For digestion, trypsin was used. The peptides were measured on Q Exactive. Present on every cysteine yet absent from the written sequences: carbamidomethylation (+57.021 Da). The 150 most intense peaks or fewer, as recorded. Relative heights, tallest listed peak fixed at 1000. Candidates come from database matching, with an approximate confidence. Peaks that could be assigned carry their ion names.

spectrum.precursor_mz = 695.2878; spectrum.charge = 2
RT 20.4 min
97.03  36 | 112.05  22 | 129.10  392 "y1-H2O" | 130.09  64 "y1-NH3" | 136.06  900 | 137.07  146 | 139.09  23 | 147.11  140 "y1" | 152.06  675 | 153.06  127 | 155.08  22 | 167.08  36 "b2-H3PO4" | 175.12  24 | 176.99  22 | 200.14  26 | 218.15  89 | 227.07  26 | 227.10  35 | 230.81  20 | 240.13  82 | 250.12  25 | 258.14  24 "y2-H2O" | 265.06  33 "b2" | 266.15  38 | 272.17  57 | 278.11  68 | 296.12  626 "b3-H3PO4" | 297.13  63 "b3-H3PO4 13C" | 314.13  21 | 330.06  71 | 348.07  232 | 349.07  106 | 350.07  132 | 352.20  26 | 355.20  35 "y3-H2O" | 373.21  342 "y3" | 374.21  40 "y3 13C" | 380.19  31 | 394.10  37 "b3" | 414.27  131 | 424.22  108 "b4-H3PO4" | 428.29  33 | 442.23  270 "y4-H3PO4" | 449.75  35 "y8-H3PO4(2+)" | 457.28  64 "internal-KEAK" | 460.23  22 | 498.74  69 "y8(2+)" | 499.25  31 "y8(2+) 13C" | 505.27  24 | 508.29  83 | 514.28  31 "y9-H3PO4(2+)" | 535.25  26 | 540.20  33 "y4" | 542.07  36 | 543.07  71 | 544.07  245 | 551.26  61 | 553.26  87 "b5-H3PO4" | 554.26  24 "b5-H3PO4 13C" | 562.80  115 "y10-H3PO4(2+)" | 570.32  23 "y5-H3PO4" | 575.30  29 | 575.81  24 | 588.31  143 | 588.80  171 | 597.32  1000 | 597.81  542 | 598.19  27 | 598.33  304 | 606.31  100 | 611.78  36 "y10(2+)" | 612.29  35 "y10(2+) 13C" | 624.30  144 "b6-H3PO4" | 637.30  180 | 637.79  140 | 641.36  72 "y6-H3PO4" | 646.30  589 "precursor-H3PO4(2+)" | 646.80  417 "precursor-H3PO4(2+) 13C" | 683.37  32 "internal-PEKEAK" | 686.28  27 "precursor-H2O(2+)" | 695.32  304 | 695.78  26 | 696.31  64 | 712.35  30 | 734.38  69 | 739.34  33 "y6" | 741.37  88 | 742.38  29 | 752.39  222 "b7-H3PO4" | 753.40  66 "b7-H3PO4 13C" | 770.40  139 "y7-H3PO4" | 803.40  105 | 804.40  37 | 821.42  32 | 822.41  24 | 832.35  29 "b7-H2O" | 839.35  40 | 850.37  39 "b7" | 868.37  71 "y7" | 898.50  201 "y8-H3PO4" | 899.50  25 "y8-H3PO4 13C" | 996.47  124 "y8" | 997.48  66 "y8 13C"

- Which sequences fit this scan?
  {"S[Phospho]PEKEAKS[Phospho]PEK": "99%"}

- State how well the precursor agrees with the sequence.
  Theory gives m/z 695.2886; the error is then -1.1 ppm.